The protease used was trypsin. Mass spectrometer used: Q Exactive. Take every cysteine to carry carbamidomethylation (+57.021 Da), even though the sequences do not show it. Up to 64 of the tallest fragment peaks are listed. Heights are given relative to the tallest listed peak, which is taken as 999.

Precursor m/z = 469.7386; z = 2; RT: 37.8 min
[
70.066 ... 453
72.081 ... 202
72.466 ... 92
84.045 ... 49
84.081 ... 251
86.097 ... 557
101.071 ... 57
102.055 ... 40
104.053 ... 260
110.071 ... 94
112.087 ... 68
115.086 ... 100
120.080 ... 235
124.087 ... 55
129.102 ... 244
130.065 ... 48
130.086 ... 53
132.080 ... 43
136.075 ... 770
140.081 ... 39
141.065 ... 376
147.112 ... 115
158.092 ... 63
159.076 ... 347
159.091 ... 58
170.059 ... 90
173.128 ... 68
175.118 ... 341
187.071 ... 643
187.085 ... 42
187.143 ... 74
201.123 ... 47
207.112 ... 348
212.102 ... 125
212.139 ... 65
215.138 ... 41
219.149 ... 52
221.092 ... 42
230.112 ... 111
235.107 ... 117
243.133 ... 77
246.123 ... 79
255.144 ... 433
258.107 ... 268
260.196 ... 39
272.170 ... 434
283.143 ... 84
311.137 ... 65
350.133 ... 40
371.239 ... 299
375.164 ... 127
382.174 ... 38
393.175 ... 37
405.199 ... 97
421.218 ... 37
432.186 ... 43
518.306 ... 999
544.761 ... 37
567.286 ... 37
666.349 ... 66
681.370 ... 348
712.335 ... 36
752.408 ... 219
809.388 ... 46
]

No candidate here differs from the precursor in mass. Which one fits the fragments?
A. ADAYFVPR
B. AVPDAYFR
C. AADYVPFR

Selected: A, ADAYFVPR. b and y ions matched: 8 for A, 1 for B and 4 for C.

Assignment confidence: secure, 99%
Explained peaks: 518.306 -> y4+; 136.075 -> immonium Y; 187.071 -> b2+; 70.066 -> immonium P; 272.170 -> y2+; 255.144 -> y2-NH3+; 207.112 -> internal AY-CO; 681.370 -> y5+; 159.076 -> a2+; 175.118 -> y1+; 371.239 -> y3+; 258.107 -> b3+; 120.080 -> immonium F; 752.408 -> y6+; 72.081 -> immonium V; 235.107 -> internal AY; 230.112 -> a3+; 283.143 -> internal YF-CO; 112.087 -> immonium R-NH3; 311.137 -> internal YF; 158.092 -> y1-NH3+; 350.133 -> internal DAY; 382.174 -> internal AYF